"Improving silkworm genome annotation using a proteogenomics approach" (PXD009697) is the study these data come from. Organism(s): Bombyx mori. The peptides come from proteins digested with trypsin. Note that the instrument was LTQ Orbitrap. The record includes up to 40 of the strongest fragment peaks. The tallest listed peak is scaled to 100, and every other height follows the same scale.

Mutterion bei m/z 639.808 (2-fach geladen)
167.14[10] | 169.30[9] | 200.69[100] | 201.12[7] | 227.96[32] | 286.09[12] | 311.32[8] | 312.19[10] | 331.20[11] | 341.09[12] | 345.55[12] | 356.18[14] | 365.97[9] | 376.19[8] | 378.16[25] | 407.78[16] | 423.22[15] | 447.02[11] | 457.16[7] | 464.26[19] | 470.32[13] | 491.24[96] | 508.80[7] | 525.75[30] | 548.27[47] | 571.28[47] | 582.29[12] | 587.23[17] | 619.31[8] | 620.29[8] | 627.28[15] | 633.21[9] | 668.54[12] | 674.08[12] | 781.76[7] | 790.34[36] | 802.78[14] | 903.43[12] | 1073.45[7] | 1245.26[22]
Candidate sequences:
1. DIFIYHEGER	firm, 99%
Chemical formula: C58H83N15O18
Monoisotopic mass: 1277.6041 Da
Matched intensity: 16%
Backbone bonds with an ion: 5 of 9
Species: Bombyx mori
Order not shown by the fragments: H6-R10
Fragment assignments: 627.28 = y5, 790.34 = y6, 903.43 = y7, 525.75 = y8^2+, 582.29 = y9^2+, 376.19 = b3, 201.12 = a2